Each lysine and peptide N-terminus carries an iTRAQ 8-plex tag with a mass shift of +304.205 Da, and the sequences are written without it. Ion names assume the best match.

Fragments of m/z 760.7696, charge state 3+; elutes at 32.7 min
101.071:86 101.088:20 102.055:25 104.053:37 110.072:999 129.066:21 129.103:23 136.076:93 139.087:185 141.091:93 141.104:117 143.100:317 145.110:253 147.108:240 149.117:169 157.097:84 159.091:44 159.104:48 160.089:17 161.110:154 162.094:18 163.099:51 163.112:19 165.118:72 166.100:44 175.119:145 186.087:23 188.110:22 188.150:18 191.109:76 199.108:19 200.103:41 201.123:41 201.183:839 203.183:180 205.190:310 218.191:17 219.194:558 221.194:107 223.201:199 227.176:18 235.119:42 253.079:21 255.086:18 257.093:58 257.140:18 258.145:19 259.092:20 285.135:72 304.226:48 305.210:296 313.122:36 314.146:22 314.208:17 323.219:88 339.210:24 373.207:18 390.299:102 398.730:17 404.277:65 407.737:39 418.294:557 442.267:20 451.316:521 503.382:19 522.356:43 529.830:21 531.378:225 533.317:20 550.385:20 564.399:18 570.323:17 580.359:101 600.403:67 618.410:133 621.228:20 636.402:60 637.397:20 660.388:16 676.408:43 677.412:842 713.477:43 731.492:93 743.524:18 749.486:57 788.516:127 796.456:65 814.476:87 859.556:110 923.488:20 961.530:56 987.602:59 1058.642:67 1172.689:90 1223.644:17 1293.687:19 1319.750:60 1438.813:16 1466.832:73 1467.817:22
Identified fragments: Q immonium (101.07) | E immonium (102.06) | H immonium (110.07) | int. GA (129.07) | int. AN (186.09) | int. AQ (200.10) | int. LS (201.12) | int. HP (235.12) | int. FH-28 (257.14) | int. SLG (258.15) | int. FH (285.14) | cleaved tag (305.21) | int. QAN (314.15) | int. LSL (314.21) | y3^2+ (339.21) | a1 (390.30) | y4-18^2+ (398.73) | y4^2+ (407.74) | b1 (418.29) | y1 (451.32) | a2 (503.38) | b2 (531.38) | y2 (580.36) | b3-18 (600.40) | b3 (618.41) | y3-17 (660.39) | y3 (677.41) | b4-18 (713.48) | b4 (731.49) | b5 (788.52) | y4-18 (796.46) | y4 (814.48) | b6 (859.56) | y14-17^2+ (923.49) | y5 (961.53) | b7 (987.60) | b8 (1058.64) | b9 (1172.69) | y8 (1293.69) | b10 (1319.75) | b11 (1466.83)
Proposed peptide: LLSLGAQANFFHPEK 99%
Modified residues: only the fixed ones
Chemical formula: C92[13C]14H166N26[15N]2O27
Calculated monoisotopic mass: 2279.2888 Da
Precursor mass error: -0.8 ppm
Matched intensity: 50%
Bonds covered: 14 of 14
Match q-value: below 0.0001
Precursor neutral mass: 2279.287 Da

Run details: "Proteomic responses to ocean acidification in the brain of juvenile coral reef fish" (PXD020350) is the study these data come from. The biological material was derived from Acanthochromis polyacanthus. Sample conditions: material: whole brain; time: juvenile, 5 weeks old; extract: protein, tryptic peptides, SCX fractionated; mixed channels: control and elevated CO2 (short-term, long-term, inter-generational) for sensitive and tolerant parental phenotypes. Digestion of the proteins employed trypsin. Acquisition instrument: Q Exactive HF.